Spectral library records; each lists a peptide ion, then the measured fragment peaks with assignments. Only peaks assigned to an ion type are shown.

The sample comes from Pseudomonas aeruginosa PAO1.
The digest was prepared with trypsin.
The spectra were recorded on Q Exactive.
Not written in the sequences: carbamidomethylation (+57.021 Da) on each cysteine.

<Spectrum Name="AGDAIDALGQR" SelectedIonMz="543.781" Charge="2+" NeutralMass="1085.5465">
<mz>158.092 175.118 216.098 244.093 287.134 315.129 360.198 473.279 659.345 772.428</mz>
<ab>13 73 7 78 32 43 14 12 100 44</ab>
<ion>"y1-NH3" "y1" "a3" "b3" "a4" "b4" "y3" "y4" "y6" "y7"</ion>
</Spectrum>
Assignment confidence: secure

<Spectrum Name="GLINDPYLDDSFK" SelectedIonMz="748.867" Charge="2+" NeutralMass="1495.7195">
<mz>171.113 200.139 202.082 228.134 229.117 230.077 233.128 261.123 266.186 284.197 294.180 300.082 318.095 327.131 343.160 374.206 376.150 381.213 478.229 489.234 492.736 496.240 513.269 593.259 594.245 604.260 611.267 691.291 724.350 887.412 966.454 984.466 1099.492 1196.508 1213.535</mz>
<ab>19 3 1 16 2 9 10 10 2 11 6 1 1 1 18 5 4 16 4 11 10 24 5 3 1 14 21 3 22 15 7 100 17 7 27</ab>
<ion>"b2" "IN-CO internal" "ND-CO internal" "IN internal" "LD internal" "ND internal" "PY-CO internal" "PY internal" "b3-H2O" "b3" "y2" "DDS-H2O internal" "DDS internal" "NDP internal" "IND internal" "PYL internal" "DPY internal" "y3" "y4-H2O" "DPYL internal" "y8 2+" "y4" "b5" "y5-H2O" "y5-NH3" "PYLDD internal" "y5" "PYLDDS internal" "y6" "y7" "y8-H2O" "y8" "y9" "y10-NH3" "y10"</ion>
</Spectrum>
Assignment confidence: secure